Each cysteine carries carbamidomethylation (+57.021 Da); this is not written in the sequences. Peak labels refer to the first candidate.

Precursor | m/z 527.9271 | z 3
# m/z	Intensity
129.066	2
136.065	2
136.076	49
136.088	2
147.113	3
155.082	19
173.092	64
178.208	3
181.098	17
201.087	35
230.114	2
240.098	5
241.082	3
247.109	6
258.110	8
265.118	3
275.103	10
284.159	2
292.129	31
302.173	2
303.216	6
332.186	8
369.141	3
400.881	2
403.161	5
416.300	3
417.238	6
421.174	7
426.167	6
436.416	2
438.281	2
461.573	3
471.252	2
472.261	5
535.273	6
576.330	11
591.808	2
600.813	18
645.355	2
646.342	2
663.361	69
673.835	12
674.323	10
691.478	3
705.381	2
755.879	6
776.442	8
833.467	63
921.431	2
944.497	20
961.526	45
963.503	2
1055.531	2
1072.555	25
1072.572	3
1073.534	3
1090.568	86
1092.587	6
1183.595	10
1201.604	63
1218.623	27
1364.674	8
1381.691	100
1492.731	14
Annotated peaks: 136.076 (Y immonium), 147.113 (y1), 173.092 (a2), 201.087 (b2), 230.114 (int QE-CO), 240.098 (int QE-H2O), 258.110 (int QE), 292.129 (int YQ), 303.216 (y2), 332.186 (y5(2+)), 403.161 (int EYQ-H2O), 416.300 (y3), 417.238 (y7(2+)), 421.174 (int EYQ), 472.261 (y8-H2O(2+)), 576.330 (y4), 600.813 (y10-H2O(2+)), 645.355 (y5-H2O), 646.342 (y5-NH3), 663.361 (y5), 776.442 (y6), 833.467 (y7), 944.497 (y8-NH3), 961.526 (y8), 1072.555 (y9-H2O), 1073.534 (y9-NH3), 1090.568 (y9), 1201.604 (y10-NH3), 1218.623 (y10), 1364.674 (y11-NH3), 1381.691 (y11), 1492.731 (y12-H2O)
Sequence: AEYQEQGISCLRK
Estimated confidence: 99%
PTMs: only the fixed ones | Molecular formula: C66H108N20O23S | Monoisotopic mass: 1580.7617 Da | Precursor error: -1.4 ppm | Cleavages seen: 11 of 12 | Species: Trichoplusia ni

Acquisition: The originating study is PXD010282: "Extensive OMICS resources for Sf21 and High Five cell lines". The study covers Spodoptera frugiperda and Trichoplusia ni. Sample details: strain: High Five; material: cells; extract: tryptic peptides, high pH reversed-phase prefractionated; method: MaxQuant Andromeda peak list, HCD FTMS. Enzyme: trypsin. These are deconvoluted peaks, so an ion of higher charge, the precursor included, can appear at its 1+ m/z.